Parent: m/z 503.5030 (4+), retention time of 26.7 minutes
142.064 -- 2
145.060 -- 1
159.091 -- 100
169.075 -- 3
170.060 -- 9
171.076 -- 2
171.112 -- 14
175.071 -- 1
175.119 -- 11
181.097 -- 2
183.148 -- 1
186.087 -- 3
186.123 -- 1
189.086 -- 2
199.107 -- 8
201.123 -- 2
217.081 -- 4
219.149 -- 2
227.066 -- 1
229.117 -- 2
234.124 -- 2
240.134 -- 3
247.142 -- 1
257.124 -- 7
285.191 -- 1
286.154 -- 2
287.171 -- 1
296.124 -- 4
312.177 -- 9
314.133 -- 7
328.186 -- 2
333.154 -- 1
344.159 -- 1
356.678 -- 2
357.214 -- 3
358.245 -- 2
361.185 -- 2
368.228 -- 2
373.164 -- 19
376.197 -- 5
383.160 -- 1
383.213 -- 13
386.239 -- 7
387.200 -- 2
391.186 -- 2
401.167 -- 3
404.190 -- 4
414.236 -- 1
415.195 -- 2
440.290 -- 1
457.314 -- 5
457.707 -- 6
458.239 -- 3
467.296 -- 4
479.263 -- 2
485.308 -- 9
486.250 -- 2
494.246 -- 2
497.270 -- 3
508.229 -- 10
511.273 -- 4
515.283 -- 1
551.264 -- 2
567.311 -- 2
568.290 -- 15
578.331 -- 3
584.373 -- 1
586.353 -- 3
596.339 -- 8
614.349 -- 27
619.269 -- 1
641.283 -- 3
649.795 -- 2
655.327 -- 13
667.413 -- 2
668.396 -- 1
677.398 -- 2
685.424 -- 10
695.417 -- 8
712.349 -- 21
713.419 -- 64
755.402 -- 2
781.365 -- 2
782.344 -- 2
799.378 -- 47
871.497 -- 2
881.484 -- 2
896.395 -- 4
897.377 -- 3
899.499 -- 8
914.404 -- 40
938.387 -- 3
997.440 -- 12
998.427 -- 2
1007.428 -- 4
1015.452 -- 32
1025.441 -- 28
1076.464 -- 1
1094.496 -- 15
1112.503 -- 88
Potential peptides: {"KGTVVEVWPTDSGSGQAHR": 0.90}
Mods: none | Monoisotopic mass: 2009.9919 Da | Cleavages seen: 17 of 18 | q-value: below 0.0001 | Precursor neutral mass: 2009.983 Da | Order not fixed by the main ion series: K1-G2
Fragment annotation: y1 at 175.119 | y2 at 312.177 | y3 at 383.213 | y4 at 511.273 | y5 at 568.290 | y6 at 655.327 | y7 at 712.349 | y7++ at 356.678 | y8 at 799.378 | y9 at 914.404 | y9++ at 457.707 | y10 at 1015.452 | y10++ at 508.229 | y11 at 1112.503 | y12++ at 649.795 | b2 at 186.123 | b3 at 287.171 | b4 at 386.239 | b5 at 485.308 | b6 at 614.349 | b7 at 713.419 | b7++ at 357.214 | b8 at 899.499 | y4-NH3 at 494.246 | y5-NH3 at 551.264 | y8-H2O at 781.365 | y8-NH3 at 782.344 | y8-H2O++ at 391.186 | y9-H2O at 896.395 | y9-NH3 at 897.377 | y10-H2O at 997.440 | y10-NH3 at 998.427 | y11-H2O at 1094.496 | y12-NH3++ at 641.283 | b4-H2O at 368.228 | b5-H2O at 467.296 | b6-H2O at 596.339 | b8-H2O at 881.484 | a4 at 358.245 | a5 at 457.314 | a6 at 586.353 | a7 at 685.424 | a8 at 871.497 | internal-SG at 145.060 | internal-PT-CO at 171.112 | internal-PT-H2O at 181.097 | internal-GQ at 186.087 | internal-TD-CO at 189.086 | internal-PT at 199.107 | internal-TV at 201.123 | internal-TD at 217.081 | internal-VE at 229.117 | internal-GQA at 257.124 | internal-VW at 286.154 | internal-PTD-H2O at 296.124 | internal-PTD at 314.133 | internal-VVE at 328.186 | internal-PTDS at 401.167 | internal-EVW at 415.195 | immonium W at 159.091

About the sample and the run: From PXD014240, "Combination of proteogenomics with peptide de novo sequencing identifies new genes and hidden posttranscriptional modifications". The sample was obtained from Sordaria macrospora. The sample: strain: R19027 (wild type); genotype: wild type; genome: PRJNA391581; material: mycelium; time: 7 days; medium: BMM liquid medium; method: trypsin digestion, pH 8. Peptides were generated by digestion with trypsin.